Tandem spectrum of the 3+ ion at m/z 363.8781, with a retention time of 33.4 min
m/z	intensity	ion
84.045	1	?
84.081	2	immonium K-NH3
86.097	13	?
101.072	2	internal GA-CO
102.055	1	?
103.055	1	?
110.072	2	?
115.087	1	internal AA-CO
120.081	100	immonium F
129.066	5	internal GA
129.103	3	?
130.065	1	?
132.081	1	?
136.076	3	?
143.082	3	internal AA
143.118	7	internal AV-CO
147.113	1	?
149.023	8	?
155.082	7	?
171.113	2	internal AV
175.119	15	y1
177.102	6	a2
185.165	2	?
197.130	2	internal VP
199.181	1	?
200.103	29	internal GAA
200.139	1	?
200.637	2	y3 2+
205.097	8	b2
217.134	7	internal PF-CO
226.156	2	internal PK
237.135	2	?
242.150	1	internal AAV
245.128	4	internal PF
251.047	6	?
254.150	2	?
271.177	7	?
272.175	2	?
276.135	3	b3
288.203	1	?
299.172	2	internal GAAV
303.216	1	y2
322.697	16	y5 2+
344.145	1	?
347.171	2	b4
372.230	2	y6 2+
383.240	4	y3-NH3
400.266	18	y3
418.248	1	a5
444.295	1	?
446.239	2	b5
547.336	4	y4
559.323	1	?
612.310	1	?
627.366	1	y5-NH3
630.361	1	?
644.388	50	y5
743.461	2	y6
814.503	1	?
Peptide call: FGAAVPFPKR
Certainty: firm, 99%
Molecular formula: C53H80N14O11 | Mass error: -0.6 ppm | Intensity explained: 81% | Bond coverage: 8 of 9 | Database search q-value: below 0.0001 | Protein match: 3-hydroxyacyl-CoA dehydrogenase type II (Short-chain type dehydrogenase/reductase) (FRAAL3518, Q0RJZ9) | Location: 211-220 | Precursor neutral mass: 1088.612 Da

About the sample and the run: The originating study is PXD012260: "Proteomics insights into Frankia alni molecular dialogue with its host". This sample is of Frankia alni ACN14a origin. The sample: strain: ACN14a. Digest: trypsin. Data were collected on Q Exactive.